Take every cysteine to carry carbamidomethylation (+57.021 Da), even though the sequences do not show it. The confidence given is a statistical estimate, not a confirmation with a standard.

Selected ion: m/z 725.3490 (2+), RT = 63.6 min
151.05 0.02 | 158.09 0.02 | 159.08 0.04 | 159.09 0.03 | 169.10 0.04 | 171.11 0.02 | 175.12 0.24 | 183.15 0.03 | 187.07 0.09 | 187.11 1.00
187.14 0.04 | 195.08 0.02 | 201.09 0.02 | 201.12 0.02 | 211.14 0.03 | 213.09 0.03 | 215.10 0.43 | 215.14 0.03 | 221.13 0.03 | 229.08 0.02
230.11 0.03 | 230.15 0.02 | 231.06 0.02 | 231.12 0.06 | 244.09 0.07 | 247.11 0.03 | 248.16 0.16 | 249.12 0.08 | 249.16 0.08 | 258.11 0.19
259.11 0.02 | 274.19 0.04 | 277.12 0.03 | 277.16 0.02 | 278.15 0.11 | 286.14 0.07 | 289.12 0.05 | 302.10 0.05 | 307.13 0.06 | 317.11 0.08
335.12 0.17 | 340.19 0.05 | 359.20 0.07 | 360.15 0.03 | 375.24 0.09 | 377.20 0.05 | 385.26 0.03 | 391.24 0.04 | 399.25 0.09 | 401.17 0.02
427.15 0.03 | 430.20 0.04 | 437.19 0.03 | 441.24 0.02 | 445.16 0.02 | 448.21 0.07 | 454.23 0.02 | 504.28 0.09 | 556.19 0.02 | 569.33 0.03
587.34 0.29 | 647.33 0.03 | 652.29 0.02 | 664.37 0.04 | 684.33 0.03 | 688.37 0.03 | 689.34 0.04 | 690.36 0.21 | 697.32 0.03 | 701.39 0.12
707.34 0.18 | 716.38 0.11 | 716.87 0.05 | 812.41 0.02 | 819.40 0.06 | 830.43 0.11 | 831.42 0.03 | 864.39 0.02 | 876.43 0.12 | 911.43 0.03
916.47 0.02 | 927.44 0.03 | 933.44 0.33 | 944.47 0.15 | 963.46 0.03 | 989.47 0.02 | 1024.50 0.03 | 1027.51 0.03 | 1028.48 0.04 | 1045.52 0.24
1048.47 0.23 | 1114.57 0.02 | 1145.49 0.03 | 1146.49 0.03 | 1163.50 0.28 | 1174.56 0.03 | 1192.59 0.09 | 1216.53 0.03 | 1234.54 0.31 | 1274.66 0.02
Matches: {"GAEFTNENPLETK": 0.99}
Matched intensity: 21% | Cleavages seen: 8 of 12 | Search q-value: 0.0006 | Measured neutral mass: 1448.683 Da
Ion assignments: a_3+ (230.11); y_2-H2O+ (230.15); y_2+ (248.16); b_3+ (258.11); int(PLE) (340.19); y_3-H2O+ (359.20); y_3+ (377.20); int(ENPL) (454.23); y_5-H2O+ (569.33); y_5+ (587.34); y_6+ (701.39); y_7-H2O+ (812.41); y_7+ (830.43); y_8-NH3+ (927.44); y_8+ (944.47); y_9-H2O+ (1027.51); y_9+ (1045.52); y_10+ (1192.59)

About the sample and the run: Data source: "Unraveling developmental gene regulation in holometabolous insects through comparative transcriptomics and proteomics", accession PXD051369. Organism: Bombyx mori. Conditions of this sample: material: whole animal; time: pupa, day 3 post-pupation; stage: pupa. Proteolysis was carried out with trypsin. Spectra were recorded on Orbitrap Exploris 480 using HCD fragmentation.